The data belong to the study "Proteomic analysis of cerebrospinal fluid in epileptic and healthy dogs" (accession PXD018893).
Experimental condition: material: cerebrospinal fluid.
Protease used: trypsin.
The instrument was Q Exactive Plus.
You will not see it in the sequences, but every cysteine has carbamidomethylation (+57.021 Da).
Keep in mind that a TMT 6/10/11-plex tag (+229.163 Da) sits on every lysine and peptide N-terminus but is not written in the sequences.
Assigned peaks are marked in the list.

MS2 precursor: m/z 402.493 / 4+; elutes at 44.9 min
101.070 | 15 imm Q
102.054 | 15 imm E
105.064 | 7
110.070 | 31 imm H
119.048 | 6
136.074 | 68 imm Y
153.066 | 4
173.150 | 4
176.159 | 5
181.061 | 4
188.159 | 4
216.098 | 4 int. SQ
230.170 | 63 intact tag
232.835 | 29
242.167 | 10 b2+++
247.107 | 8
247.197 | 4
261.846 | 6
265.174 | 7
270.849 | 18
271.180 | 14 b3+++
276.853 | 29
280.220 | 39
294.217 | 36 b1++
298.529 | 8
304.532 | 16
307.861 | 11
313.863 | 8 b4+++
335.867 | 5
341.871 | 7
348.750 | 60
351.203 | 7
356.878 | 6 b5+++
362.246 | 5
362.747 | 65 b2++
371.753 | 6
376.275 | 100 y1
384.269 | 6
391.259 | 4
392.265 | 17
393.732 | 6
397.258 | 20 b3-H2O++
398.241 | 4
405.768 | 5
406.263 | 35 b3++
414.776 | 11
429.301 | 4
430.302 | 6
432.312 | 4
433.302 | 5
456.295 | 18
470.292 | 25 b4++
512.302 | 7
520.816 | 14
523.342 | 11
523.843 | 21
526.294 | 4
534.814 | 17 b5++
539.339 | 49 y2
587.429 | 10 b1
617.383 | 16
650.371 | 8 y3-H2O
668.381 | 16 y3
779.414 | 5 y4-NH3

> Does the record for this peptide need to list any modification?
No modification to report.

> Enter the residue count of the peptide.
7 residues long.

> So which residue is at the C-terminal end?
Residue: lysine (K).

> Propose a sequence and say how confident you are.
KHSQEYK
Match confidence: very high
Other contenders: none

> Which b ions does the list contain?
b1, b2, b3, b4 and b5.

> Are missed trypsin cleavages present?
1 missed: after K1.

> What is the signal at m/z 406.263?
At m/z 406.263: b3++, corresponding to the first 3 residues (KHS), charge 2+.

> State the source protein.
Secreted phosphoprotein 1 (SPP1, A0A8C0PHC3), residues 230 to 236; it is shared, with other genes numbering 1.